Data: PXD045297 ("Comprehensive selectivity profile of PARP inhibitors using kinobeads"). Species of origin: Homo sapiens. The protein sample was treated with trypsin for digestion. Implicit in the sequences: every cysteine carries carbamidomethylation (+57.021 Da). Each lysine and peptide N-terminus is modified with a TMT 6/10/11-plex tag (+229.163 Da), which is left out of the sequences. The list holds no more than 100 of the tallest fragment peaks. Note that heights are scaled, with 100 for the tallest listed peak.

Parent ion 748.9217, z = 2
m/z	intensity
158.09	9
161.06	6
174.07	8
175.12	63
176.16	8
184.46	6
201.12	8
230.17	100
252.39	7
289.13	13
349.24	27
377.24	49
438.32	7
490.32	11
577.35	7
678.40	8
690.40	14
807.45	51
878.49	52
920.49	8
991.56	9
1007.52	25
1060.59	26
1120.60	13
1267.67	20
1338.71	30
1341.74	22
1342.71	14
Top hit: FLSTEAISIMR, 0.99
Mods: only the fixed ones | Calculated monoisotopic mass: 1495.8271 Da | Intensity explained: 79% | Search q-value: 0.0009 | Source protein: Serine/threonine-protein kinase N2 (PKN2, Q16513) | Protein's organism: Homo sapiens | Measured neutral mass: 1495.829 Da
What each peak is: [(230.17, "cleaved tag"), (175.12, "y1+"), (878.49, "b6+"), (807.45, "b5+"), (377.24, "b1+"), (349.24, "a1+"), (1060.59, "b8-H2O+"), (1007.52, "y9+"), (690.40, "y6+"), (289.13, "y2-NH3+"), (1120.60, "y10+"), (490.32, "b2+"), (991.56, "b7+"), (158.09, "y1-NH3+"), (920.49, "y8+"), (201.12, "int. LS"), (678.40, "b4+"), (577.35, "b3+")]